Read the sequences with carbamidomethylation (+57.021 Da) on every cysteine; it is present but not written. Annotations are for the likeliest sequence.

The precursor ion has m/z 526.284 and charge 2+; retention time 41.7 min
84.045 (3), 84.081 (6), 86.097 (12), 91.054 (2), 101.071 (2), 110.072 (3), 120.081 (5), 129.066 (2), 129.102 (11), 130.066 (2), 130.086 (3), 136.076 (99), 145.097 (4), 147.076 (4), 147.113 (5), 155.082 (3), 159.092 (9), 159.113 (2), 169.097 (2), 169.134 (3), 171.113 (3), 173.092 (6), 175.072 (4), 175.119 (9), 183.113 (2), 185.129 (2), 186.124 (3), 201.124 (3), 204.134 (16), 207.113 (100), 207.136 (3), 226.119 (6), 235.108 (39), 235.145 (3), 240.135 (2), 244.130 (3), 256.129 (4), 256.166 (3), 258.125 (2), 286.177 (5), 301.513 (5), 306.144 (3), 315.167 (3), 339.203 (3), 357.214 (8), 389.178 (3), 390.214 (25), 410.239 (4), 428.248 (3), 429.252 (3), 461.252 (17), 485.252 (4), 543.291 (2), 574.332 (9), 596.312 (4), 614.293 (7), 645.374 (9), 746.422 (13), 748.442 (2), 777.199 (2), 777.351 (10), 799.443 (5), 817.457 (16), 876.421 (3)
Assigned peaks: 147.113 (y1+) | 204.134 (y2+) | 390.214 (y3+) | 461.252 (y4+) | 574.332 (y5+) | 645.374 (y6+) | 746.422 (y7+) | 817.457 (y8+) | 235.108 (b2+) | 306.144 (b3+) | 129.102 (y1-H2O+) | 130.086 (y1-NH3+) | 186.124 (y2-H2O+) | 799.443 (y8-H2O+) | 389.178 (b4-H2O+) | 207.113 (a2+) | 145.097 (int(AT-CO)) | 155.082 (int(AT-H2O)) | 173.092 (int(AT)) | 185.129 (int(AL)) | 226.119 (int(ATA-H2O)) | 244.130 (int(ATA)) | 256.166 (int(ALA)) | 258.125 (int(AW)) | 286.177 (int(TAL)) | 357.214 (int(ATAL)) | 84.081 (imm(K-NH3)) | 86.097 (imm(L/I)) | 136.076 (imm(Y)) | 159.092 (imm(W))
Proposed peptide: AYATALAWGK
P(correct): 99%
Alternatives: -
Modifications: none
Molecular formula: C50H74N12O13
Calculated mass: 1050.5498 Da
Cleavages seen: 8 of 9
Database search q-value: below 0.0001

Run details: The sample was obtained from Streptomyces peucetius subsp. caesius. Enzymatic digestion was performed using trypsin. Setup: Q Exactive HF, HCD.